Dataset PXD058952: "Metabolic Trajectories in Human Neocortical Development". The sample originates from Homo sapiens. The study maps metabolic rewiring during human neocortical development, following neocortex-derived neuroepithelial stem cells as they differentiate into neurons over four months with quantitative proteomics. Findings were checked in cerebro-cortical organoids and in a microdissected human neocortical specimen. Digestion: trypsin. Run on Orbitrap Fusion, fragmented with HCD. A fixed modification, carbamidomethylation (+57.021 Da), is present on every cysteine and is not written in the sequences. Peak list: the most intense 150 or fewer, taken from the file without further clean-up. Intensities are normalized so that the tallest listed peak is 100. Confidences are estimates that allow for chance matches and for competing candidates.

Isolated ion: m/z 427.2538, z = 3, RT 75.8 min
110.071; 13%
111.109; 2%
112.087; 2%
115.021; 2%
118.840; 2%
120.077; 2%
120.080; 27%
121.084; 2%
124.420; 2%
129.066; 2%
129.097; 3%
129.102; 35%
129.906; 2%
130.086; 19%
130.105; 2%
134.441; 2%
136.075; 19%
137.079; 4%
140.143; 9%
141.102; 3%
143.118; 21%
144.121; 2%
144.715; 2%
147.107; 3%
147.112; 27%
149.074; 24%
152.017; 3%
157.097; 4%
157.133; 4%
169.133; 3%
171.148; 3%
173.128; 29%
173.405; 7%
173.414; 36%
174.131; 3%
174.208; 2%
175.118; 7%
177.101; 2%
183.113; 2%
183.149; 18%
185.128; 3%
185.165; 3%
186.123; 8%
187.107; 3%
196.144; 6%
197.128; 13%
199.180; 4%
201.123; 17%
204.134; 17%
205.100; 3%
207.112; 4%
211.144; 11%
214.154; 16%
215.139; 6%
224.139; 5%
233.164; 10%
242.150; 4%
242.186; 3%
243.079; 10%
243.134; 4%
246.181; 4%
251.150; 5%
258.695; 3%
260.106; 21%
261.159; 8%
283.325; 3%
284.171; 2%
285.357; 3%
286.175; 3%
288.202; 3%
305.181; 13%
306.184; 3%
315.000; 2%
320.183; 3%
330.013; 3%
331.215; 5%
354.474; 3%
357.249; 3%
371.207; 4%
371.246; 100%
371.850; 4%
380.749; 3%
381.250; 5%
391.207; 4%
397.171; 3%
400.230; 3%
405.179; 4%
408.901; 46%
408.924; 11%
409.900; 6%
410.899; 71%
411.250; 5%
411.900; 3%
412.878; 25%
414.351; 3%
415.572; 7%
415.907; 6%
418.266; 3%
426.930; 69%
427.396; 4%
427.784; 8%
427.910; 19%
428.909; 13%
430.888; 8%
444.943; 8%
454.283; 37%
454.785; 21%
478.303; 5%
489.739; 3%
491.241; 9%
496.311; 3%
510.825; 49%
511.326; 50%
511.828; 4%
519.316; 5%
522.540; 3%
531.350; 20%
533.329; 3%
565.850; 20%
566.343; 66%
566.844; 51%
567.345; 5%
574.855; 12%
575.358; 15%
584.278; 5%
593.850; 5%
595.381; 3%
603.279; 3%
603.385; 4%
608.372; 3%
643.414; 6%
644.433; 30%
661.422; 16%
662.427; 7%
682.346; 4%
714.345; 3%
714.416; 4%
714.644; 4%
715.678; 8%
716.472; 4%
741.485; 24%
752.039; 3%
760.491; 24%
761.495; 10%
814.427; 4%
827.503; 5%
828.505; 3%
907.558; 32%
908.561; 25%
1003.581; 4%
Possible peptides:
1) MQIFVK(me)TLTGK - 0.90
Chemical formula: C59H102N14O15S
Mass error: +2.0 ppm
Explained intensity: 40%
Bonds covered: 10 of 10
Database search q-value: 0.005
Order not fixed by the main ion series: none
What each peak is:
147.112 y1
204.134 y2
305.181 y3
418.266 y4
519.316 y5
661.422 y6
331.215 y6++
760.491 y7
380.749 y7++
907.558 y8
454.283 y8++
510.825 y9++
574.855 y10++
260.106 b2
129.102 y1-H2O
130.086 y1-NH3
186.123 y2-H2O
187.107 y2-NH3
201.123 y4-NH3++
643.414 y6-H2O
565.850 y10-H2O++
566.343 y10-NH3++
243.079 b2-NH3
357.249 internal-K(me)TL
120.080 F immonium
121.084 F immonium 13C
130.105 y1-H2O 13C
306.184 y3 13C
454.785 y8++ 13C
511.326 y9++ 13C
511.828 y9++ 13C2
566.844 y10-NH3++ 13C
567.345 y10-NH3++ 13C2
575.358 y10++ 13C
662.427 y6 13C
761.495 y7 13C
908.561 y8 13C